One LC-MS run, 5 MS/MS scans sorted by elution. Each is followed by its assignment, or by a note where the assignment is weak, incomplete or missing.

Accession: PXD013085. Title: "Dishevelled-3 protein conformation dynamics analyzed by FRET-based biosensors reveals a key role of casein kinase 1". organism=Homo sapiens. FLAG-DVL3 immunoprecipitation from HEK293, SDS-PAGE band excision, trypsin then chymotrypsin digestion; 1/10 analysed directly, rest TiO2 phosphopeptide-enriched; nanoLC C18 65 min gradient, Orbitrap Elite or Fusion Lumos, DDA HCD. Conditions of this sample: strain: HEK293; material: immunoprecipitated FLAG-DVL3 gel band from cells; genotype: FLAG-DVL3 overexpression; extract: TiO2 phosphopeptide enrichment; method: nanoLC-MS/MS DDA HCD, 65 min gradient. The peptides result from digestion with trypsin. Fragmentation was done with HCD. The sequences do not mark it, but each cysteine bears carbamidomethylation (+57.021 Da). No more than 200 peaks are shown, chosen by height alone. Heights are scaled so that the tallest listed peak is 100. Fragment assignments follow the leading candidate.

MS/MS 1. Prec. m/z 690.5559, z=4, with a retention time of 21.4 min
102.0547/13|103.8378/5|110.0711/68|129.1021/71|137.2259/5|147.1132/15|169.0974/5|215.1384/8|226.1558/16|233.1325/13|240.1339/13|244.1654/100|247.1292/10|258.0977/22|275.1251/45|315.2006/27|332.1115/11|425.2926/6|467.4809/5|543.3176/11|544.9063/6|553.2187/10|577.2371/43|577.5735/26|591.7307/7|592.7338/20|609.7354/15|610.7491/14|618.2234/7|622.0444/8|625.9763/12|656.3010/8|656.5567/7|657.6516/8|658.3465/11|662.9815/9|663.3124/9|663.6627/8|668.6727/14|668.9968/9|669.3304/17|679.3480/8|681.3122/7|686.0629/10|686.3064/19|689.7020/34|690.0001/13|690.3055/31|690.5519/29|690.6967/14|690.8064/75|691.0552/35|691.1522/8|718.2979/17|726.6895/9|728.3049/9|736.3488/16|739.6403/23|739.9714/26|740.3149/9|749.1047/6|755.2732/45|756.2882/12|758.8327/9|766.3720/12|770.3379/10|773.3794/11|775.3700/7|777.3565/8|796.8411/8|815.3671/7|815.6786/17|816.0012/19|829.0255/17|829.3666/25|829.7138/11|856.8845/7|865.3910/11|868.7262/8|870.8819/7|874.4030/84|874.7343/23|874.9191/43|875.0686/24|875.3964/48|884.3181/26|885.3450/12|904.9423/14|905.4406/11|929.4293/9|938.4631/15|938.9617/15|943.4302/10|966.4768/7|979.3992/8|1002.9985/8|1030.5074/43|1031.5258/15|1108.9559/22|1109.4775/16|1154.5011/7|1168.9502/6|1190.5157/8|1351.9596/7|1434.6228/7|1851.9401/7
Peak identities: y2 at 244.1654, y8 at 874.4030, y1-H2O at 129.1021, H immonium at 110.0711, b6 at 755.2732, b2 at 275.1251, b14+++ at 577.2371, y10 at 1030.5074, y3 at 315.2006, b14+++ isotope at 577.5735, b7 at 884.3181, b19+++ isotope at 739.9714, y22+++ isotope at 829.3666, b19+++ at 739.6403, b19++ at 1108.9559, precursor-NH3++++ at 686.3064, b21+++ at 815.6786, y18+++ isotope at 669.3304, y22+++ at 829.0255, y20+++ at 736.3488, y2-H2O at 226.1558, y1 at 147.1132, y17++ isotope at 938.9617, y17++ at 938.4631, E immonium at 102.0547, b15-NH3++ at 885.3450, y17+++ at 625.9763, y14++ at 766.3720, y6 at 658.3465, y5 at 543.3176, y7 at 773.3794, int. SDE at 332.1115, y16-H2O++ at 865.3910, a2 at 247.1292, precursor-H2O++++ at 686.0629, b4 at 553.2187, y18+++ at 668.9968, y17-H2O++ at 929.4293, int. AP at 169.0974
Peptide: HHYDSDEKSETREN(deam)GVTDDLDAPK - 0.90

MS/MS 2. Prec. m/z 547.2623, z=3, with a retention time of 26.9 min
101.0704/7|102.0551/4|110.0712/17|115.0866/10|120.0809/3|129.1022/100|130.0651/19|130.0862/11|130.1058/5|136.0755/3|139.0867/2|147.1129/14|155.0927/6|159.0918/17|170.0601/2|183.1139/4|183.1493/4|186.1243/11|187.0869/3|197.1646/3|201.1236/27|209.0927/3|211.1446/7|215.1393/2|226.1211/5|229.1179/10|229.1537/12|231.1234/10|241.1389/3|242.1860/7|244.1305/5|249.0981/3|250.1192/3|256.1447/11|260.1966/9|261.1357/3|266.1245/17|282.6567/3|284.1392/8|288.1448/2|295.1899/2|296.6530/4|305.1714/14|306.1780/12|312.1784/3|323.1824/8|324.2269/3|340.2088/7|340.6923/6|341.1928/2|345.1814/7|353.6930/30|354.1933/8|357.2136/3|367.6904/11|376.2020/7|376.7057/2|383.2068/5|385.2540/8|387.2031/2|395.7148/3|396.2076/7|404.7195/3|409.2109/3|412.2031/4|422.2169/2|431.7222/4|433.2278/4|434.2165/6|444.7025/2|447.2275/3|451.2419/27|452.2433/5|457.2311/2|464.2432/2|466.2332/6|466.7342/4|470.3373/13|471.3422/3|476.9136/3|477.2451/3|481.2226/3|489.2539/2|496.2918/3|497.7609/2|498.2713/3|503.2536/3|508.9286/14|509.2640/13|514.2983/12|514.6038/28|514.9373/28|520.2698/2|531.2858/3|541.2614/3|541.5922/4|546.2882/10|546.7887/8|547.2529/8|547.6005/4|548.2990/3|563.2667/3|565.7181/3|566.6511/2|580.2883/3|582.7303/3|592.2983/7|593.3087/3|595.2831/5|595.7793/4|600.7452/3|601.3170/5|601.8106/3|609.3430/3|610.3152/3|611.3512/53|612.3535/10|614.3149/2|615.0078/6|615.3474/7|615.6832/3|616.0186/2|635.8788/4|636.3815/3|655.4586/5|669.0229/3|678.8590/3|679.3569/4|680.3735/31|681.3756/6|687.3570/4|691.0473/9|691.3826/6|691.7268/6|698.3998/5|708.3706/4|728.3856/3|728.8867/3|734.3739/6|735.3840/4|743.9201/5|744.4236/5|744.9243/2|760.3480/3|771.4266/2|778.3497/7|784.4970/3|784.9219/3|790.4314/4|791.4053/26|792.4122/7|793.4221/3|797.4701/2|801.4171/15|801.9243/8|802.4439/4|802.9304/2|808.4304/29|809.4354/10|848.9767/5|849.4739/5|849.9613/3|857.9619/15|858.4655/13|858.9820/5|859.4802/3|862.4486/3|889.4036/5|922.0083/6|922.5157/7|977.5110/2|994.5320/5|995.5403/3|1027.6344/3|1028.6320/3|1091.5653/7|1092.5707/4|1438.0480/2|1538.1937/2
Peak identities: y5 at 611.3512, y6-H3PO4 at 680.3735, y7-H3PO4 at 808.4304, precursor-H3PO4+++ isotope at 514.9373, precursor-H3PO4+++ at 514.6038, b4 at 451.2419, H immonium at 110.0712, W immonium at 159.0918, b3-H2O at 305.1714, y4 at 514.2983, y2 at 229.1537, b6++ at 367.6904, b2 at 186.1243, y5 isotope at 612.3535, y7-H3PO4 isotope at 809.4354, y3 at 385.2540, b3 at 323.1824, y9-H3PO4 at 1091.5653, Q immonium at 101.0704, y6 at 778.3497, y2-H2O at 211.1446, b4-NH3 at 434.2165, b6 at 734.3739, y6-H3PO4 isotope at 681.3756, b8-H3PO4++ at 466.2332, y6-H3PO4++ at 340.6923, b4++ at 226.1211, int. PER at 383.2068, b4 isotope at 452.2433, b7++ at 431.7222, precursor-NH3+++ at 541.5922, b6 isotope at 735.3840, E immonium at 102.0551, y9-H3PO4 isotope at 1092.5707, b8-H3PO4++ isotope at 466.7342, b4-H2O at 433.2278, y4-H2O at 496.2918, y7-H3PO4++ at 404.7195, y10-H3PO4++ at 610.3152, precursor-H2O+++ at 541.2614, y6-H3PO4++ isotope at 341.1928, y8-H3PO4++ at 497.7609, y7-H2O++ at 444.7025, a3 at 295.1899
Peptide: GKHQPWQS(ph)PERPL - 0.99

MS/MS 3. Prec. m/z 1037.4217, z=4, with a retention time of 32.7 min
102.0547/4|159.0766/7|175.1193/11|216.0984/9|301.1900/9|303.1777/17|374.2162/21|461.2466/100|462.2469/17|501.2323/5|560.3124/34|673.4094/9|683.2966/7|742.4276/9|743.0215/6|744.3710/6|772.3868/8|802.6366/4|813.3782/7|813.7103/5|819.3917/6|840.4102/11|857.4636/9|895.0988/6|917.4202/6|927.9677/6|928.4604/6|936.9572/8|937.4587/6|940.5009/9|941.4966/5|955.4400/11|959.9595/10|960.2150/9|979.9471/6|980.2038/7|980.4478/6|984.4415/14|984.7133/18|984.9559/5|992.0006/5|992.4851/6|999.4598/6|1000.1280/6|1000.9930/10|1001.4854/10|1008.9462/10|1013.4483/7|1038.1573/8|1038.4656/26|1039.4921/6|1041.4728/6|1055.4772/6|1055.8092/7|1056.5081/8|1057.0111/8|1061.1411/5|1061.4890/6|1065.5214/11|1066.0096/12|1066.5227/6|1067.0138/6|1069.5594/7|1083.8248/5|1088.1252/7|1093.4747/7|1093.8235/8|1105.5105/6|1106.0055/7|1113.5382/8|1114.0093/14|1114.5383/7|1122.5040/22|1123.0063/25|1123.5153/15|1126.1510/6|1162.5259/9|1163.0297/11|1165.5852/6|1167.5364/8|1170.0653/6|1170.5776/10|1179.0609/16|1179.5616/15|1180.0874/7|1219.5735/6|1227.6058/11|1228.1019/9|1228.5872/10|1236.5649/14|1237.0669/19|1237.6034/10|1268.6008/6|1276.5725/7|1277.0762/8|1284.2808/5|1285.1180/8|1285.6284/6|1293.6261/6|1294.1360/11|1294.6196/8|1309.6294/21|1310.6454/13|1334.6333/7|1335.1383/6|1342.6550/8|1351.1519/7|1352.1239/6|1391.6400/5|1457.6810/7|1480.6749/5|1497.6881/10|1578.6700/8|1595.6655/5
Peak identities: y4 at 461.2466, y5 at 560.3124, b23++ isotope at 1123.0063, b23++ at 1122.5040, b13 at 1309.6294, y3 at 374.2162, b25++ isotope at 1237.0669, y4 isotope at 462.2469, y2 at 303.1777, b24++ at 1179.0609, b24++ isotope at 1179.5616, b23++ 2nd isotope at 1123.5153, b25++ at 1236.5649, b23-NH3++ at 1114.0093, y1 at 175.1193, y8 at 955.4400, y7 at 840.4102, y7-H3PO4 at 742.4276, y6 at 673.4094, y8-H3PO4 at 857.4636, b3 at 216.0984, b22-H2O++ isotope at 1057.0111, b20++ at 936.9572, b15++ at 772.3868, b22-H2O++ at 1056.5081, b2 at 159.0766, b20++ isotope at 937.4587, b24-H2O++ at 1170.0653, b8 at 744.3710, b6 at 501.2323, E immonium at 102.0547
Peptide: TGGIGDSRPPSFHPHAGGGSQENLDNDT(ph)ET(ph)DS(ph)LVSAQR - 0.85 / other - 0.15

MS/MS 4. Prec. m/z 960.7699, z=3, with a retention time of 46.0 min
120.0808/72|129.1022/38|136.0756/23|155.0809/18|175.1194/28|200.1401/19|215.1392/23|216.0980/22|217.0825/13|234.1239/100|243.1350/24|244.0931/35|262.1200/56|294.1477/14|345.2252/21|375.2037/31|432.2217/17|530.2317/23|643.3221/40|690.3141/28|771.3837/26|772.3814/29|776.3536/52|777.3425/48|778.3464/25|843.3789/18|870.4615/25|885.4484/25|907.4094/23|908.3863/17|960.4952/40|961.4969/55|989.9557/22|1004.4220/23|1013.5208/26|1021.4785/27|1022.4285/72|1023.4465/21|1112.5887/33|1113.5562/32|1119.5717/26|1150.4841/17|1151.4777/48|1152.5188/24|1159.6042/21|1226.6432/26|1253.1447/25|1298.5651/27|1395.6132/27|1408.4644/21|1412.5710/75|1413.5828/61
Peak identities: y12 at 1412.5710, y9 at 1022.4285, F immonium at 120.0808, y12 isotope at 1413.5828, y7 at 777.3425, y10 at 1151.4777, b10 at 1112.5887, int. INF at 375.2037, y6 at 690.3141, y1 at 175.1194, y11 at 1298.5651, b9 at 1013.5208, b8 at 885.4484, y7 isotope at 778.3464, b2 at 243.1350, int. PGDM(ox)L at 530.2317, y9-H2O at 1004.4220, a2 at 215.1392, y3 at 345.2252, y8 at 908.3863
Peptide: IEPGDM(ox)LLQVNEINFENMSN(deam)DDAVR - 0.65 / IEP(ox)GDMLLQVNEINFENMSN(deam)DDAVR - 0.20 / other - 0.15
Too few site-determining ions to place the modification firmly.

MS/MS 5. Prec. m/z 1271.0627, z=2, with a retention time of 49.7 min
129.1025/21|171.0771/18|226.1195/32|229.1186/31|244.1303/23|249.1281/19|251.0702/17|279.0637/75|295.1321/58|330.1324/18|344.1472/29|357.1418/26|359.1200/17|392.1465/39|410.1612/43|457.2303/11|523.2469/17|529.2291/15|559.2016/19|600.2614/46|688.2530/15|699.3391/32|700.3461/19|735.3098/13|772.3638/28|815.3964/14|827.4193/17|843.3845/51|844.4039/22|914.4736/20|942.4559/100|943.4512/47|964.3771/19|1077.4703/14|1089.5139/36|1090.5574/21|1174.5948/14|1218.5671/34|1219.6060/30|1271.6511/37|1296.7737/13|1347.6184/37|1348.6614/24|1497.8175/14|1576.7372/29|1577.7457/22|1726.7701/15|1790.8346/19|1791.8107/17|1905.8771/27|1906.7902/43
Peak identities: b10 at 942.4559, int. DM(diox) at 279.0637, y2 at 295.1321, b9 at 843.3845, b10 isotope at 943.4512, b6 at 600.2614, y3 at 410.1612, y3-H2O at 392.1465, b13 at 1347.6184, b11 at 1089.5139, b12 at 1218.5671, b2-H2O at 226.1195, int. DL at 229.1186, int. DDL at 344.1472, b8 at 772.3638, int. PSGD at 357.1418, b2 at 244.1303, int. DVD at 330.1324, int. EGGD at 359.1200, int. DM(diox)-CO at 251.0702, y4 at 523.2469, int. PSGDTA at 529.2291, a9 at 815.3964, int. DDLL at 457.2303
Peptide: DKPSGDTAAVFEEGGDVDDLLDM(diox)I - 0.40 / other - 0.60